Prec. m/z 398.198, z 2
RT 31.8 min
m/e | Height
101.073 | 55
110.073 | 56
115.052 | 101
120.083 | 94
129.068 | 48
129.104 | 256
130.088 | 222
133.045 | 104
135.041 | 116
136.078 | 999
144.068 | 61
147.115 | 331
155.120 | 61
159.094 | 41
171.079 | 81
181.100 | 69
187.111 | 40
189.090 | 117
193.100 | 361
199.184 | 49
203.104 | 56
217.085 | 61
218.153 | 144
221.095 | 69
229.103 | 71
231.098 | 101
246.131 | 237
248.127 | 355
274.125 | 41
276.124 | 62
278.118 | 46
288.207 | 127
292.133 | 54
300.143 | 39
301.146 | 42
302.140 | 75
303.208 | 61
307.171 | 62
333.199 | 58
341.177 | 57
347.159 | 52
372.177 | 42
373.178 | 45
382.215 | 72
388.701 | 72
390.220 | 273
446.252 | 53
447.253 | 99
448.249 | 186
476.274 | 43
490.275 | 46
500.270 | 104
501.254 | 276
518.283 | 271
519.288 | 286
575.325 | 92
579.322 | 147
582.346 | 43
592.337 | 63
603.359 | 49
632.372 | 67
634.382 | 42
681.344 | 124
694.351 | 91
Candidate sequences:
  GGYQGWK [0.90]
PTMs: none | Molecular formula: C37H50N10O10 | Bond coverage: 5 of 6 | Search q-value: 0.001 | Observed mass: 794.381 Da
Peak identities: 147.115 (y1), 333.199 (y2), 390.220 (y3), 518.283 (y4), 681.344 (y5), 341.177 (y5^2+), 115.052 (b2), 278.118 (b3), 129.104 (y1-H2O), 130.088 (y1-NH3), 500.270 (y4-H2O), 501.254 (y4-NH3), 101.073 (Q immonium), 136.078 (Y immonium), 159.094 (W immonium)

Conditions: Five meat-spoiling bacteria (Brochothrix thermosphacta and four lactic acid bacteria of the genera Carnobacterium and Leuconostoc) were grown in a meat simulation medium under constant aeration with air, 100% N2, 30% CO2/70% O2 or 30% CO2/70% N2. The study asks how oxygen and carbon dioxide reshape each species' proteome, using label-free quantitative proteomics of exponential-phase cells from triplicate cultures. Conditions of this sample: material: bacterial cells; medium: meat simulation medium; time: exponential growth phase. Digestion: trypsin. Spectra were acquired by HCD fragmentation; the instrument was Q Exactive HF-X.